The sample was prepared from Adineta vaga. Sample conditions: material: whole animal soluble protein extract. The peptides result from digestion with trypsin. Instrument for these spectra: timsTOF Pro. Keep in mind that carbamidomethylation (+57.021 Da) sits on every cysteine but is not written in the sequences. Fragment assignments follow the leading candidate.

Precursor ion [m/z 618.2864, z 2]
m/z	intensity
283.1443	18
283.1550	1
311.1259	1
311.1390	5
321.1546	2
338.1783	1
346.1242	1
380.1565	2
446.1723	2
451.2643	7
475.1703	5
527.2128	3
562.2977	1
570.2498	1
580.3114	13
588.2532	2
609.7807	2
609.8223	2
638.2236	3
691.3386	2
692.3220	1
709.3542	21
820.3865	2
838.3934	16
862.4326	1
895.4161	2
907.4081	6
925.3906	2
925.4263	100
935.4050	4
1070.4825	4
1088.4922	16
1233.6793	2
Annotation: y2+ +YR = 338.1783, y3+ +L = 451.2643, y4+ +E = 580.3114, y5+ +E = 709.3542, y6+ +E = 838.3934, y7+ +S = 925.4263, y8+ +Y = 1088.4922, b2+ +FY = 311.1390, b4+ +SE = 527.2128, y2-NH3+ = 321.1546, y4-H2O+ = 562.2977, y5-H2O+ = 691.3386, y5-NH3+ = 692.3220, y6-H2O+ = 820.3865, y7-H2O+ = 907.4081, y8-H2O+ = 1070.4825, b3-H2O+ = 380.1565, a2+ = 283.1443, int. SEE = 346.1242, int. SEEE = 475.1703
Hits:
1. FYSEEELYR [secure, 99%]
Modified residues: none
Theoretical neutral mass: 1234.5506 Da
Matched intensity: 89%
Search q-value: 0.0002
Measured neutral mass: 1234.558 Da
Stretches of unproven order: Y8-R9